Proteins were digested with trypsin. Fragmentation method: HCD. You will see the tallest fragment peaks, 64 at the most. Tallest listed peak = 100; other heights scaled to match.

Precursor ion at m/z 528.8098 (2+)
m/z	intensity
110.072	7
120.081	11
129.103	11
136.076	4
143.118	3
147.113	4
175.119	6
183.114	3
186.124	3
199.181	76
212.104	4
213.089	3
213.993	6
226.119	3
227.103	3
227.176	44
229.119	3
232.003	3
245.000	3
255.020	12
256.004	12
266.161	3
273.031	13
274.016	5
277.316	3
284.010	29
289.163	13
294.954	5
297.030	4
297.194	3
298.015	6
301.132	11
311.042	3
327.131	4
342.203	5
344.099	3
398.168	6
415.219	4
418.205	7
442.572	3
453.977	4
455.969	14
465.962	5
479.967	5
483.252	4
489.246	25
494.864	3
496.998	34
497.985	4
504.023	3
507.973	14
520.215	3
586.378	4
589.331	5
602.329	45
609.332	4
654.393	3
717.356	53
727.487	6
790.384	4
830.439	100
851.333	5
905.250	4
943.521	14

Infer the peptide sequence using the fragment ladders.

The neutral mass of the precursor (m/z 528.8098, 2+) is 1055.605 Da.

Reading from the C-terminal end, the y series starts at water plus a proton (19.018):
y1 175.119: +156.101 = R
y2 289.163: +114.044 = N
y3 418.205: +129.042 = E
y4 489.246: +71.041 = A
y5 602.329: +113.083 = L/I
y6 717.356: +115.027 = D
y7 830.439: +113.083 = L/I
y8 943.521: +113.082 = L/I
From the end of the y ladder to the whole peptide (MH+): 113.09 = L/I

The peptide assignment is LLLDLAENR, for which the calculated mass is 1055.598 Da. Telling L from I takes more than these masses.

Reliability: near certain
Annotated peaks:
y7 830.439
a2 199.181
y6 717.356
y5 602.329
b2 227.176
y4 489.246
y8 943.521
y2 289.163
y3 418.205
y1 175.119
int. LLD 342.203
int. LD 229.119